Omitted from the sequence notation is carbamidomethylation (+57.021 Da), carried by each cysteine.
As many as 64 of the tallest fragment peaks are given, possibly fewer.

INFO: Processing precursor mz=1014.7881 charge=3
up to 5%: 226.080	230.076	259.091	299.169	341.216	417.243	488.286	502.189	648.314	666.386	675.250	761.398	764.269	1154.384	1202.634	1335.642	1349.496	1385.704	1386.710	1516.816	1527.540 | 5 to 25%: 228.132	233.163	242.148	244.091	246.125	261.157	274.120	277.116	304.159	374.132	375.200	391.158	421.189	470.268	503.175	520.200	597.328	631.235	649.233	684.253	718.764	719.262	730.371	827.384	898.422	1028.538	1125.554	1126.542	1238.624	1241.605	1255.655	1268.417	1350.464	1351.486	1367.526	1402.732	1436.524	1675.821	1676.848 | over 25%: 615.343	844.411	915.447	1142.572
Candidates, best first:
* QDFEEN[+0.9840]GSMDNVCLFLNLANDPTIER	highly likely
Molecular formula: C128H196N34O48S2; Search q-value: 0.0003; Protein: Vacuolar proton pump subunit B (TRIADDRAFT_32492, B3SAY3); Protein positions: 225-250
Identified fragments:
ion	m/z
b2-H2O	226.08
internal LN	228.13
internal DN	230.08
internal LF-CO	233.16
b2	244.09
internal CL-CO	246.13
internal EE	259.09
internal LF	261.16
internal CL	274.12
internal FE	277.12
y5-H2O 2+	299.17
y2	304.16
internal LNL	341.22
b3-NH3	374.13
internal FLN	375.20
b3	391.16
y3	417.24
internal CLF	421.19
internal LFLN	488.29
b4-H2O	502.19
b4-NH3	503.18
b4	520.20
y5-H2O	597.33
y5	615.34
b5-H2O	631.24
y6	730.37
b6	764.27
y7-NH3	827.38
y7	844.41
y8-NH3	898.42
y8	915.45
y9	1028.54
y10-NH3	1125.55
y10	1142.57
b10	1154.38
y11-NH3	1238.62
y11	1255.66
b11	1268.42
b12-H2O	1349.50
b12-NH3	1350.46
y12-NH3	1385.70
y12	1402.73
b13	1527.54
y14	1675.82

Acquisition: The sample comes from Trichoplax sp. H2. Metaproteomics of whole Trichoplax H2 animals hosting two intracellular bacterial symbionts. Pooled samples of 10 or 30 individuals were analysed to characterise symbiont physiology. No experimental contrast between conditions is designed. Sample details: material: whole animals. Digestion protease: trypsin. The peptide ions were fragmented by HCD; the mass spectrometer was Q Exactive.